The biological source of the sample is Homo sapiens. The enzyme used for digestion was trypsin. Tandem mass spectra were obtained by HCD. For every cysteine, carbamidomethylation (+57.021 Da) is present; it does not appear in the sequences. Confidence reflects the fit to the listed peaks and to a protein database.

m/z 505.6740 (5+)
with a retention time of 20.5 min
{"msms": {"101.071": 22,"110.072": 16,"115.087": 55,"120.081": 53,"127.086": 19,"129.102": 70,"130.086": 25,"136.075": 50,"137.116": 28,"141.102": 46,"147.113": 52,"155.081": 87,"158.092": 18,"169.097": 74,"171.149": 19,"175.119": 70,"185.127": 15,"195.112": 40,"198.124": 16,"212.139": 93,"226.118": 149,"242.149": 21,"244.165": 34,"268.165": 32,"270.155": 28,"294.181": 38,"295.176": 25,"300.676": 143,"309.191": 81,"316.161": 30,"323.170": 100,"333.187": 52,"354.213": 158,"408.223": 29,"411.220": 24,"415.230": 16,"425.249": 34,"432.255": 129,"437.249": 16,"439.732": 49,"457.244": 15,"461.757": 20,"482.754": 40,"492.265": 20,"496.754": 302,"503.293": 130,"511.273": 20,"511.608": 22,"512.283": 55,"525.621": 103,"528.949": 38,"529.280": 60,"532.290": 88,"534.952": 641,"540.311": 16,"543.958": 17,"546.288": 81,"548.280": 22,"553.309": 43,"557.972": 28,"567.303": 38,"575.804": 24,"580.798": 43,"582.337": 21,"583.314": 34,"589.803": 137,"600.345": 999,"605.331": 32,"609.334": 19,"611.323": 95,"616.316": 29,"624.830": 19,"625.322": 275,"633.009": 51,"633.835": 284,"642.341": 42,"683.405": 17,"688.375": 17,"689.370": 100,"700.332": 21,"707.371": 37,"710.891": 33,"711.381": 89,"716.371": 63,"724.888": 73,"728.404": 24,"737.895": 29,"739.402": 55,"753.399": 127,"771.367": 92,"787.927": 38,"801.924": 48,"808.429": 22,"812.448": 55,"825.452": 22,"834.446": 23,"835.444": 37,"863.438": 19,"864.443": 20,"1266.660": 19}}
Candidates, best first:
#1 RRPEPAGGGNVSAKPGAPPQPAVSAR	confident
Elemental formula: C107H178N38O33 | Bonds covered: 18 of 25 | Species: Homo sapiens | Precursor neutral mass: 2523.334 Da | Order not fixed by the main ion series: R1-E4, P5-G8, S24-A25
Peak annotations:
y1+	175.119
y3+	333.187
y4+	432.255
y5+	503.293
y6+	600.345
y6++	300.676
y7+	728.404
y8+	825.452
y9++	461.757
b4++	270.155
b8++	411.220
b9++	439.732
b10++	496.754
b11++	546.288
b12++	589.803
b13++	625.322
b14++	689.370
b15++	737.895
b15+++	492.265
b16+++	511.273
b17++	801.924
b17+++	534.952
b18+++	567.303
b20+++	642.341
y1-NH3+	158.092
y3-NH3+	316.161
y4-NH3+	415.230
y6-H2O+	582.337
y6-NH3+	583.314
y7-NH3+	711.381
y8-NH3+	808.429
b12-H2O++	580.798
b13-H2O++	616.316
internal PG-CO	127.086
internal PA-CO	141.102
internal PG	155.081
internal PA	169.097
internal PP	195.112
internal PQ-CO	198.124
internal PQ	226.118
internal PAV	268.165
internal PPQ	323.170
internal AKPG	354.213
internal PGAPPQ	548.280
imm Q	101.071
b16+++ M+1	511.608